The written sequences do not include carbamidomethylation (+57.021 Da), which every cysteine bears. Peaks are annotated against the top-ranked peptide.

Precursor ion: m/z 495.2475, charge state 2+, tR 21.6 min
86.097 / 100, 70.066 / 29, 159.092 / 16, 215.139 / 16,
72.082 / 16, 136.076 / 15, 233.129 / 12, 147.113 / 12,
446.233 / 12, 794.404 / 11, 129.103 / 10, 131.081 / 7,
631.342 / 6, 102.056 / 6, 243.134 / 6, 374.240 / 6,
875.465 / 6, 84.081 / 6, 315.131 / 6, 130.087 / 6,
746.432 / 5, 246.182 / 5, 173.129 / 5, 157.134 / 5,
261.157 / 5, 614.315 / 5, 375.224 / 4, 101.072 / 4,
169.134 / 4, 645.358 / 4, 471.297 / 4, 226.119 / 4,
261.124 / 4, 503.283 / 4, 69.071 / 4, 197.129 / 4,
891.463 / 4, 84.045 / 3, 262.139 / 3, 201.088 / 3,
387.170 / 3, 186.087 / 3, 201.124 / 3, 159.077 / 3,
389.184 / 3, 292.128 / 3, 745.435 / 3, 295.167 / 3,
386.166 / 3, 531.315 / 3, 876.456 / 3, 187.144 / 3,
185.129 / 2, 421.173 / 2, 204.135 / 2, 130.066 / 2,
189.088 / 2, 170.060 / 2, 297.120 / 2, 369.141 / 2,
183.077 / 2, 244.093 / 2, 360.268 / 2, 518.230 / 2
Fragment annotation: y1 +K at 147.113, y2 +V at 246.182, y3 +Q at 374.240, y4 +P at 471.297, y6 +SS at 645.358, b2 +SA at 159.077, y1-H2O at 129.103, y1-NH3 at 130.087, a2 at 131.081, immonium P at 70.066, immonium V at 72.082, immonium Q-NH3 at 84.045, immonium K-NH3 at 84.081, immonium Q at 101.072, immonium W at 159.092
Putative peptide: SAWSSPQVK
Estimated confidence: 90%
Could also be: none
Formula: C44H68N12O14; Theoretical neutral mass: 988.4978 Da; Precursor mass error: -17.5 ppm; Intensity explained: 30%; Bonds covered: 6 of 8; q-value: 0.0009; Source protein: Neutral cholesterol ester hydrolase 1 (NCEH1, A0ABI7WPK8); Protein positions: 73-81; Neutral mass: 988.480 Da; Residues the ladder does not order: S1-A2
Further peaks fit a co-eluting peptide: VPYQELGGK (2+, m/z 495.77): b2 at 197.129, y2 at 204.135, y3 at 261.157, y5 at 503.283, y6 at 631.342, y7 at 794.404, y8 at 891.463

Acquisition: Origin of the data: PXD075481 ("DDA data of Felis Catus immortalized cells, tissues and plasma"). The analysed material came from Felis catus. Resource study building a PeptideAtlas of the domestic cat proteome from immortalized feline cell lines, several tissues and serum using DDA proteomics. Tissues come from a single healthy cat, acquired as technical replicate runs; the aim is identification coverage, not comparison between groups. Sample details: material: brain tissue; health: healthy. Digestion enzyme: trypsin. MS instrument: Q Exactive HF | fragmentation: HCD.